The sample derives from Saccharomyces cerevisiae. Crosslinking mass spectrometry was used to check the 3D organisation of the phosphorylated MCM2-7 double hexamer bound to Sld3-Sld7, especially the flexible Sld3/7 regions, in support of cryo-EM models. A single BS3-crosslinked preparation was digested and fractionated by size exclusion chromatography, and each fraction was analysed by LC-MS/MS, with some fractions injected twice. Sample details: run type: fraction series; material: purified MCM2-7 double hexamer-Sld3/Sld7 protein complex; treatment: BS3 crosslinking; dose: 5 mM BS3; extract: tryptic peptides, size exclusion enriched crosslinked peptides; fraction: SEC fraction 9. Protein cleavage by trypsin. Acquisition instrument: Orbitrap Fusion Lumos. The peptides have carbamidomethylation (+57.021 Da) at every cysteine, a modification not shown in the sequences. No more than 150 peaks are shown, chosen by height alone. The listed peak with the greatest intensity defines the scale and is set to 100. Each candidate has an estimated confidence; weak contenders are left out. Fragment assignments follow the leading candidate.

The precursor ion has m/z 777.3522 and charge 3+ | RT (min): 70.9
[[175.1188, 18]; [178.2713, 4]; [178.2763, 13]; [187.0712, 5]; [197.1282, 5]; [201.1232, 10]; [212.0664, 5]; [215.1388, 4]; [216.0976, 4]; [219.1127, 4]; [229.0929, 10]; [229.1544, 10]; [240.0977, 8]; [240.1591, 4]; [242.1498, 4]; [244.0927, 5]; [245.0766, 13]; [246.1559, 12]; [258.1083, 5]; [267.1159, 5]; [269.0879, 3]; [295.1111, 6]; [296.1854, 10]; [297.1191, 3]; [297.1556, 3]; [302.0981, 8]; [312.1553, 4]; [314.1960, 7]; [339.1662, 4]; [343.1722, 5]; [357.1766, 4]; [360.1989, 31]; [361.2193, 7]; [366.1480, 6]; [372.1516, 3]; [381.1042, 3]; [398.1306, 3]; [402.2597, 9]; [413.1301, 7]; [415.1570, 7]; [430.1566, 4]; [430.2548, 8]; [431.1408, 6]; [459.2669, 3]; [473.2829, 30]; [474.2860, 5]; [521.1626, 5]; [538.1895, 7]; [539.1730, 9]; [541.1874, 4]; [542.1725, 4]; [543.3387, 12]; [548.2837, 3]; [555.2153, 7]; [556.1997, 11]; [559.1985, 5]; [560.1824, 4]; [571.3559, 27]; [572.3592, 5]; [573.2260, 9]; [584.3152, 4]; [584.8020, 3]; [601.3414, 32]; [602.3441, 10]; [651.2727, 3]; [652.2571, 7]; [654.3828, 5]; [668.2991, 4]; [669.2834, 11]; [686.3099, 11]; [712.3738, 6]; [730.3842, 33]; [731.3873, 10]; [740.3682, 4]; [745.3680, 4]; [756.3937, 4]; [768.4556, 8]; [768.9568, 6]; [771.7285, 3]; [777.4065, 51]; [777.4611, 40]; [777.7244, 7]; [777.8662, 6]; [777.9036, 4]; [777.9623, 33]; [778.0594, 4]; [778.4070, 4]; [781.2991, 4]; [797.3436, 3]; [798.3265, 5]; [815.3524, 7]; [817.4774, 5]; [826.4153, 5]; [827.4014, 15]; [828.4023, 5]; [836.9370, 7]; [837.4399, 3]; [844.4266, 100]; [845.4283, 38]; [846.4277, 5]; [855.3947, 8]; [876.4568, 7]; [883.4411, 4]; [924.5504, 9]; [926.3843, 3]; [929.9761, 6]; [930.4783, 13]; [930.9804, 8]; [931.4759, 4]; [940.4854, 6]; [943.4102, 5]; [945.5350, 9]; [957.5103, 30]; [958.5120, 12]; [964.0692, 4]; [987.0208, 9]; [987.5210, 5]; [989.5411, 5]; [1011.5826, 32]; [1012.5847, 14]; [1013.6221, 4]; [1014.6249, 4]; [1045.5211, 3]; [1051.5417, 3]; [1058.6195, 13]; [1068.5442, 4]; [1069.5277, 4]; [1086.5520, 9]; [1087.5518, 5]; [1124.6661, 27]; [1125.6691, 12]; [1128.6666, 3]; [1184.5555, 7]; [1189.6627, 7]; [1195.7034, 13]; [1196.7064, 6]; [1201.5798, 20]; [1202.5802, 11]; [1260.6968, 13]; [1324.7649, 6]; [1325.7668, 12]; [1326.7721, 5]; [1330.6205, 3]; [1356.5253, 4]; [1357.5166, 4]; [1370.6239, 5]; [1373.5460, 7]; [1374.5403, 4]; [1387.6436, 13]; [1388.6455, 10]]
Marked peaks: 175.1188 -> y1; 246.1559 -> y2; 360.1989 -> y3; 473.2829 -> y4; 601.3414 -> y5; 730.3842 -> y6; 844.4266 -> y7; 957.5103 -> y8; 1086.5520 -> y9; 1201.5798 -> y10; 1330.6205 -> y11; 1387.6436 -> y12; 229.0929 -> b2; 415.1570 -> b4; 573.2260 -> b6; 686.3099 -> b7; 815.3524 -> b8; 943.4102 -> b9; 1373.5460 -> b13; 343.1722 -> y3-NH3; 584.3152 -> y5-NH3; 712.3738 -> y6-H2O; 826.4153 -> y7-H2O; 827.4014 -> y7-NH3; 940.4854 -> y8-NH3; 1068.5442 -> y9-H2O; 1069.5277 -> y9-NH3; 1184.5555 -> y10-NH3; 1370.6239 -> y12-NH3; 212.0664 -> b2-NH3; 269.0879 -> b3-NH3; 398.1306 -> b4-NH3; 555.2153 -> b6-H2O; 556.1997 -> b6-NH3; 668.2991 -> b7-H2O; 669.2834 -> b7-NH3; 797.3436 -> b8-H2O; 798.3265 -> b8-NH3; 926.3843 -> b9-NH3; 1356.5253 -> b13-NH3; 187.0712 -> internal GE; 216.0976 -> internal NE-CO; 240.0977 -> internal EQ-H2O; 242.1498 -> internal QL; 244.0927 -> internal NE; 245.0766 -> internal ED; 258.1083 -> internal EQ; 302.0981 -> internal GED; 339.1662 -> internal EIN-H2O; 357.1766 -> internal EIN; 372.1516 -> internal NEQ; 430.1566 -> internal QGED; 431.1408 -> internal GEDE; 474.2860 -> y4 13C; 602.3441 -> y5 13C; 731.3873 -> y6 13C; 828.4023 -> y7-NH3 13C; 845.4283 -> y7 13C; 846.4277 -> y7 13C2; 958.5120 -> y8 13C; 1087.5518 -> y9 13C; 1202.5802 -> y10 13C; 1374.5403 -> b13 13C; 1388.6455 -> y12 13C
Plausible peptides:
* NNGESAIEQGEDEINEQLNAR: firm
Backbone bonds with an ion: 17 of 20
Measured neutral mass: 2329.035 Da